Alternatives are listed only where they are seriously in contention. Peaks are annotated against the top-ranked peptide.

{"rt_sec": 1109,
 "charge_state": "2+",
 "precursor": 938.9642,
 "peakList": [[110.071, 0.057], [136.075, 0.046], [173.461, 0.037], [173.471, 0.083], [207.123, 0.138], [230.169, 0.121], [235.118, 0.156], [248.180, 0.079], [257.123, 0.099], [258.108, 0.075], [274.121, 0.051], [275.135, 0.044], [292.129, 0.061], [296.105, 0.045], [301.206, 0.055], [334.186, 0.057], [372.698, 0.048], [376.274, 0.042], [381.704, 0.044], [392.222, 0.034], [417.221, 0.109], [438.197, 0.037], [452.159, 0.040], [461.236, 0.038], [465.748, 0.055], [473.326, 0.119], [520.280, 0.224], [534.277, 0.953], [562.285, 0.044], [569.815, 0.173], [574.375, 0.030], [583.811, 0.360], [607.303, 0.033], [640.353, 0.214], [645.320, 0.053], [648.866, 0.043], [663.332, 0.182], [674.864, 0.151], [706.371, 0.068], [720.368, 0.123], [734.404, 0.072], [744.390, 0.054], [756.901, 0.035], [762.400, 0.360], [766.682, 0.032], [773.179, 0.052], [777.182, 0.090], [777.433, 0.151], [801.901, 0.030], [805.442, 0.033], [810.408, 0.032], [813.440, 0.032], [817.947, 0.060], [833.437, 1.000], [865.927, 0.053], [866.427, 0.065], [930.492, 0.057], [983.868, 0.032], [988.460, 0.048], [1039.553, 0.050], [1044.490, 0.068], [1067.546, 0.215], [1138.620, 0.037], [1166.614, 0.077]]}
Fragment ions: 275.135 [y2]; 438.197 [y3]; 1044.490 [y8]; 301.206 [b1]; 461.236 [b2]; 562.285 [b3]; 663.332 [b4]; 762.400 [b5]; 833.437 [b6]; 930.492 [b7]; 1067.546 [b8]; 534.277 [b8(2+)]; 1166.614 [b9]; 583.811 [b9(2+)]; 640.353 [b10(2+)]; 720.368 [b11(2+)]; 801.901 [b12(2+)]; 865.927 [b13(2+)]; 257.123 [y2-H2O]; 258.108 [y2-NH3]; 645.320 [b4-H2O]; 744.390 [b5-H2O]; 734.404 [a5]; 805.442 [a6]; 1039.553 [a8]; 1138.620 [a9]; 207.123 [internal PH-CO]; 235.118 [internal PH]; 274.121 [internal LC(+57.02)]; 292.129 [internal YQ]; 334.186 [internal PHV]; 452.159 [internal C(+57.02)YQ]; 607.303 [internal PHVLC(+57.02)]; 110.071 [imm H]; 136.075 [imm Y]; 230.169 [whole tag]; 866.427 [b13(2+)+i]
Sequence: (+229.16)-AC(+57.02)TTVAPHVLC(+57.02)YQQ
Posterior probability: 99%
Calculated mass: 1875.9174 Da | Mass error: -1.9 ppm | Backbone bonds with an ion: 13 of 13 | Observed mass: 1875.914 Da | Residues whose order the peaks leave open: none

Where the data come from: Organism(s): Thermochaetoides thermophila. Sample details: strain: CGMCC 3.17990; material: mycelium; medium: CCM medium; time: 3 days growth; temperature: 30, 50 and 55 °C mixed in one TMT set; fraction: 10. Digest: trypsin. The instrument was Q Exactive Plus, and the fragmentation method was HCD.